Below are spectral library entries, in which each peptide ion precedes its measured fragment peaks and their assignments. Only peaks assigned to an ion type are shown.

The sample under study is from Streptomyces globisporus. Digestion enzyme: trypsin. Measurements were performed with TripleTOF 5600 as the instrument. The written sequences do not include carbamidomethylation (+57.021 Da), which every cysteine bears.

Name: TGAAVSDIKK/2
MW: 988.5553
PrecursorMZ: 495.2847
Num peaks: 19
131.079 29 a2
147.113 34 y1
159.079 100 b2
230.116 85 b3
275.207 30 y2
301.152 22 b4
329.184 9 internal AAVS
388.295 17 y3
400.214 12 b5
416.248 29 y8^2+
444.757 20 y9^2+
486.280 30 precursor-18^2+
590.351 34 y5
602.272 10 b7
689.414 53 y6
697.353 11 b8-18
760.454 73 y7
831.491 23 y8
888.525 11 y9
Certainty: almost certain

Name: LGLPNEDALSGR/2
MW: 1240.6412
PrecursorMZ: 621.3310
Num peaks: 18
70.064 5 immonium P
171.110 5 b2
175.117 9 y1
212.102 7 internal PN
319.177 10 y3
341.145 5 internal PNE
432.253 14 y4
479.734 100 y9^2+
503.292 18 y5
536.275 14 y10^2+
618.329 18 y6
747.353 17 y7
844.372 7 y8-17
861.408 15 y8
940.454 4 y9-18
941.423 6 y9-17
958.470 75 y9
1128.572 6 y11
Certainty: almost certain

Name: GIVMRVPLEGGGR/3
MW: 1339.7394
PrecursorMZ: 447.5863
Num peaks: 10
143.118 59 a2
346.188 16 y4
390.889 6 y11^3+
470.775 5 y9^2+
475.219 9 y5
486.290 5 internal VMRV
536.286 18 y10^2+
585.820 100 y11^2+
656.392 7 b6
685.376 10 y7
Certainty: almost certain

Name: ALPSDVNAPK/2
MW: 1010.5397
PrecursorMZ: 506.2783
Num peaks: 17
70.064 9 immonium P
84.081 1 immonium K-17
86.096 7 immonium L/I
147.111 1 y1
157.133 27 a2
185.132 6 b2
244.166 9 y2
300.121 4 internal PSD
315.200 2 y3
414.217 100 y8^2+
429.251 3 y4
513.231 2 internal PSDVN
528.306 3 y5
643.335 3 y6
730.371 20 y7
809.409 5 y8-18
827.425 37 y8
Certainty: almost certain